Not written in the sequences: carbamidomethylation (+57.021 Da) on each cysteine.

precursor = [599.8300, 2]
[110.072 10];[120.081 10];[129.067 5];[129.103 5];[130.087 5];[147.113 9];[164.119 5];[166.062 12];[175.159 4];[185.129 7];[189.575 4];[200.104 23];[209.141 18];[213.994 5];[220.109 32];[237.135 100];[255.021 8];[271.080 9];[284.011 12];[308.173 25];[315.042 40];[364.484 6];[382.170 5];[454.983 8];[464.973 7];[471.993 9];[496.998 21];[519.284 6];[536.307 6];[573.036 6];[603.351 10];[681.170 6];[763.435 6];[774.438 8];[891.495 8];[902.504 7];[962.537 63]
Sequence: VHAQVQQ(deam)FLK
Conf.: more likely than not, 80%
Next best: VHAQVQ(deam)QFLK (less likely, 10%)
Same sequence; the site is what is uncertain.
From protein: WASH complex subunit 5 (WASHC5, Q12768)
Species: Homo sapiens
Precursor neutral mass: 1197.645 Da
Labelled peaks (best match): 110.072 -> imm(H); 120.081 -> imm(F); 129.103 -> y1-18; 130.087 -> y1-17; 147.113 -> y1; 200.104 -> internal-AQ; 209.141 -> a2; 237.135 -> b2; 308.173 -> b3; 519.284 -> y4-17; 536.307 -> y4; 763.435 -> y6; 891.495 -> y7; 962.537 -> y8

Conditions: The biological source of the sample is Homo sapiens. Digestion of the proteins employed trypsin. Dissociation method: HCD.